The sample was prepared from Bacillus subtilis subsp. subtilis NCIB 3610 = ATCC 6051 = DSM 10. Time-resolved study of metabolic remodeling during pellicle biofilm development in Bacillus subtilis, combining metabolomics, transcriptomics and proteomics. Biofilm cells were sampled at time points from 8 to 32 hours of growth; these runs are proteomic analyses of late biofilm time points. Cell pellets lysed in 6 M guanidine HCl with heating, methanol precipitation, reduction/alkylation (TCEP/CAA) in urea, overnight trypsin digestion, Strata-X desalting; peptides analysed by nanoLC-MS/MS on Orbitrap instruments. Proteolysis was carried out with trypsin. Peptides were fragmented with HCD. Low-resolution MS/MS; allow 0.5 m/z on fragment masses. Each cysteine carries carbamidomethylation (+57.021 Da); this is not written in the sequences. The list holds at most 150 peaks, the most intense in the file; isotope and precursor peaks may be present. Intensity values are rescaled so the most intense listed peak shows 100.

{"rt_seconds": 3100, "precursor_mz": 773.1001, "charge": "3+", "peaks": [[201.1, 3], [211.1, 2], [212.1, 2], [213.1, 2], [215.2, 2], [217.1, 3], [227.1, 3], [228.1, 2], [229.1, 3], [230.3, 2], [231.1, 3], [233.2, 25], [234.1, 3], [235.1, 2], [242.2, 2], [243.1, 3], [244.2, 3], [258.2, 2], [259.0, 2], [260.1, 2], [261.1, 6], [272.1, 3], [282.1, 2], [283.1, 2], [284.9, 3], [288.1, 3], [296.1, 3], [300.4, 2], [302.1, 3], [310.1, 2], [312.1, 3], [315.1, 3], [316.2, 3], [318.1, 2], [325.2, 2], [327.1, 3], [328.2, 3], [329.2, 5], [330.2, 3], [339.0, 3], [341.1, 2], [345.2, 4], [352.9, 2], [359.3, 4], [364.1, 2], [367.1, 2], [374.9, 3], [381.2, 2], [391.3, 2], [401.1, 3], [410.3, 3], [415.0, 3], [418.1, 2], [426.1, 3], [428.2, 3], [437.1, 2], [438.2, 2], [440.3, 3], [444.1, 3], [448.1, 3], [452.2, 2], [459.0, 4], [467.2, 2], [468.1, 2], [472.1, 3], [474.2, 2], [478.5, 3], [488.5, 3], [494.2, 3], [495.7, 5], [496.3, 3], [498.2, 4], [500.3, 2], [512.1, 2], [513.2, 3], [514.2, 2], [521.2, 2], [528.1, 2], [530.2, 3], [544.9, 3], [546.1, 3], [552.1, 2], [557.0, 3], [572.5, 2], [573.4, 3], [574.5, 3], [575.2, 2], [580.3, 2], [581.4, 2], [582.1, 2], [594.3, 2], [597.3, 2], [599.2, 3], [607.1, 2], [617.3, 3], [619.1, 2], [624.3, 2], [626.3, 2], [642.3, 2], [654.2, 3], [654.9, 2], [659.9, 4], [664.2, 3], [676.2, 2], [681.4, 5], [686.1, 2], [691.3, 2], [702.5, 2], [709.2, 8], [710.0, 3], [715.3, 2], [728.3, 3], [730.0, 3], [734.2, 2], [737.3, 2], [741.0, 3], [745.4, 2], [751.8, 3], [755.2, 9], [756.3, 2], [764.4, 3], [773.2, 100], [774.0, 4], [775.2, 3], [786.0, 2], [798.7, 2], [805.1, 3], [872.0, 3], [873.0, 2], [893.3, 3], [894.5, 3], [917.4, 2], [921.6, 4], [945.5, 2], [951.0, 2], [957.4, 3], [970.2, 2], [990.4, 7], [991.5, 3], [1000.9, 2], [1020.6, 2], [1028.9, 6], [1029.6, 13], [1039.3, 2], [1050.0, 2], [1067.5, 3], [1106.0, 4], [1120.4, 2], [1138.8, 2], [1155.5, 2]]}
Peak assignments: 288.1 (y2), 359.3 (y3), 990.4 (y10), 626.3 (y12^2+), 261.1 (b2), 318.1 (b3), 575.2 (b6), 341.1 (y3-18), 233.2 (a2), 991.5 (y10 isotope)
ID: FIGSAVSGIHPNFPPAAPVVAIR (99%)
Modifications: none | Backbone bonds with an ion: 7 of 22 | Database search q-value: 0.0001 | Protein: Putative acetyl-CoA C-acetyltransferase YhfS (yhfS, O07618) | Location: 245-267 | Organism: Bacillus subtilis | Observed mass: 2316.278 Da